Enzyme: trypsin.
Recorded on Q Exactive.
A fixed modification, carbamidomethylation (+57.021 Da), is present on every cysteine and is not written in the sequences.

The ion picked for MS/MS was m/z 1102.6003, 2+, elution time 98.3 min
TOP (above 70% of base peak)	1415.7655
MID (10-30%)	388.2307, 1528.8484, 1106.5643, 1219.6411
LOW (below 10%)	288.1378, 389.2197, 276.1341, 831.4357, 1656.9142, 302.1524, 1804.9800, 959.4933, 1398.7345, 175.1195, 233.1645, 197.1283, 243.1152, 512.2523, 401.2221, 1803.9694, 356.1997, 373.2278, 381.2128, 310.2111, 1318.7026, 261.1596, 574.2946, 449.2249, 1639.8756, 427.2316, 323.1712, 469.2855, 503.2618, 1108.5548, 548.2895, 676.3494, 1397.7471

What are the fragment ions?
175.1195 is y1, 388.2307 is y3, 503.2618 is y4, 574.2946 is y5, 831.4357 is y8, 959.4933 is y9, 1106.5643 is y10, 1219.6411 is y11, 1318.7026 is y12, 1415.7655 is y13, 1528.8484 is y14, 1656.9142 is y15, 1803.9694 is y16, 288.1378 is b3, 401.2221 is b4, 548.2895 is b5, 676.3494 is b6, 1397.7471 is y13-H2O, 1398.7345 is y13-NH3, 1639.8756 is y15-NH3, 373.2278 is a4, 197.1283 is PV internal, 233.1645 is LF-CO internal, 261.1596 is LF internal, 276.1341 is FQ internal, 302.1524 is GML internal, 310.2111 is LPV internal, 389.2197 is LFQ internal, 449.2249 is GMLF internal, 1804.9800 is y16+i

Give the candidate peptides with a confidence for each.
VGMLFQLPVLFQGTVADNVR
Confidence: 99%
Lower-ranked matches: none close

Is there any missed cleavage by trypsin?
None were missed.

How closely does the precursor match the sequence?
The error is +1.7 ppm, given a calculated m/z of 1102.5984.

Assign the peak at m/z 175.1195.
m/z 175.1195 = y1; the last residue (R), charge 1+.

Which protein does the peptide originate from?
ABC transporter I family member 17 (ABCI17, Q9C9W0), residues 105 to 124.